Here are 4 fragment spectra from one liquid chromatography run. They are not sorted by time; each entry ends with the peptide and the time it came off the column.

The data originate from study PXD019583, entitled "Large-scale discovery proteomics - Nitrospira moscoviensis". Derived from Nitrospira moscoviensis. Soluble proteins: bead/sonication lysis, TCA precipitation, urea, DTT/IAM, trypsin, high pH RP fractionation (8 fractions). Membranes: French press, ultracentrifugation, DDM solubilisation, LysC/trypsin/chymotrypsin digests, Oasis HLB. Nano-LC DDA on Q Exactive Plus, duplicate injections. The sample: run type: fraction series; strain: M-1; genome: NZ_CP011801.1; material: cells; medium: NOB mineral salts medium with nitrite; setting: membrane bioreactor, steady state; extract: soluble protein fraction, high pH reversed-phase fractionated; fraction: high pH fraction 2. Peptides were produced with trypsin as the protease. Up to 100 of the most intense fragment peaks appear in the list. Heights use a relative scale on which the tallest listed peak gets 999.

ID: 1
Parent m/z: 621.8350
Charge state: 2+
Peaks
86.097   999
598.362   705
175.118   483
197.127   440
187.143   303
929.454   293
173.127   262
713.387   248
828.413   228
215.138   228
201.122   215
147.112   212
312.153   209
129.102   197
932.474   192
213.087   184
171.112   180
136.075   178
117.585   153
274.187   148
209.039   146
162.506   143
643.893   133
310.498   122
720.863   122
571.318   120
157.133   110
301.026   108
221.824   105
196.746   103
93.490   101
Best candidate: ITVTDN[Deamidated]GPGIVR (0.99)
Identified fragments: 86.10 is imm L/I, 598.36 is y6, 175.12 is y1, 197.13 is b2-H2O, 187.14 is a2, 929.45 is y9, 173.13 is internal-TV-CO, 713.39 is y7, 828.41 is y8, 215.14 is b2, 201.12 is internal-TV, 171.11 is internal-GI, 274.19 is y2
Elution time: 44.2 minutes

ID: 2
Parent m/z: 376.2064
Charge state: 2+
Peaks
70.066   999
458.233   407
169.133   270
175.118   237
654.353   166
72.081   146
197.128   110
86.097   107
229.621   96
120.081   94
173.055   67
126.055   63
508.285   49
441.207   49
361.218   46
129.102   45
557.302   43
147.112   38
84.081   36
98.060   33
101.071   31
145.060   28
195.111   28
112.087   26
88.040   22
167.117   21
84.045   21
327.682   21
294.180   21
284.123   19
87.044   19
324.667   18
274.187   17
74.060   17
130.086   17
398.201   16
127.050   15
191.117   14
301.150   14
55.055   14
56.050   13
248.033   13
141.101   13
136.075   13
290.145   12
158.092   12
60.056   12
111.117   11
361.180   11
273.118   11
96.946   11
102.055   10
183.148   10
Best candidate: PPVPADR (0.99)
Identified fragments: 70.07 is imm P, 458.23 is y4, 169.13 is internal-PV-CO, 175.12 is y1, 654.35 is y6, 72.08 is imm V, 197.13 is internal-PV, 229.62 is y4^2, 441.21 is y4-NH3, 557.30 is y5, 195.11 is b2, 112.09 is imm R-NH3, 88.04 is imm D, 167.12 is a2, 327.68 is y6^2, 294.18 is b3, 284.12 is internal-PAD, 290.15 is y2, 158.09 is y1-NH3, 361.18 is y3, 273.12 is y2-NH3
Elution time: 23.7 minutes

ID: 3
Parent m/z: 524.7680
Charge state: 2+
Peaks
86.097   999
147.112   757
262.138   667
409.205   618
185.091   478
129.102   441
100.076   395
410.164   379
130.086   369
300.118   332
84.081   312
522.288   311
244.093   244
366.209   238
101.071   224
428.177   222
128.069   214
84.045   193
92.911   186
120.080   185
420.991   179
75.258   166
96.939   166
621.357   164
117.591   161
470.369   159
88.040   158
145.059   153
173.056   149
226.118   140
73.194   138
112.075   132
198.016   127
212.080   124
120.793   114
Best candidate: [Formyl]-VGDQVLFDK (0.90)
Identified fragments: 86.10 is imm L/I, 147.11 is y1, 262.14 is y2, 409.21 is y3, 185.09 is b2, 129.10 is y1-H2O, 100.08 is a1, 410.16 is b4-H2O, 130.09 is y1-NH3, 300.12 is b3, 84.08 is imm K-NH3, 522.29 is y4, 244.09 is internal-DQ, 366.21 is y6-H2O^2, 101.07 is imm Q, 428.18 is b4, 128.07 is b1, 84.05 is imm Q-NH3, 120.08 is imm F, 621.36 is y5, 88.04 is imm D, 145.06 is internal-GD-CO, 173.06 is internal-GD
Elution time: 68.0 minutes

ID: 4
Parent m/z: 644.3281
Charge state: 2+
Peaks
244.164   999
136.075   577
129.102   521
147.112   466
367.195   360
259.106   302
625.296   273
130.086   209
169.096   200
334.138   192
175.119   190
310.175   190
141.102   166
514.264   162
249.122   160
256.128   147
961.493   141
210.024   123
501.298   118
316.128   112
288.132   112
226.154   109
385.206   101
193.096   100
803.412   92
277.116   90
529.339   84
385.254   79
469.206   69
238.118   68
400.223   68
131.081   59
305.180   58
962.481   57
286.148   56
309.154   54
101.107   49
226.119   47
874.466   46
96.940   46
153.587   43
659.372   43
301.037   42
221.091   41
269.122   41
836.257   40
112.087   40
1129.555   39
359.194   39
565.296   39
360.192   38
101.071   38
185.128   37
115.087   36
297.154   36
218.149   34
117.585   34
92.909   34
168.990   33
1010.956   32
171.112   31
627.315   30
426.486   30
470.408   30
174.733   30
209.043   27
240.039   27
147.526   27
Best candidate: SAPASAGSASPVSAK (0.99)
Identified fragments: 129.10 is y1-H2O, 147.11 is y1, 130.09 is y1-NH3, 256.13 is b3, 961.49 is y11, 501.30 is y5, 803.41 is y9, 238.12 is b3-H2O, 131.08 is a2, 305.18 is y3, 309.15 is b4-H2O, 101.11 is imm K, 874.47 is y10, 659.37 is y7, 565.30 is y13^2, 218.15 is y2
Elution time: 16.5 minutes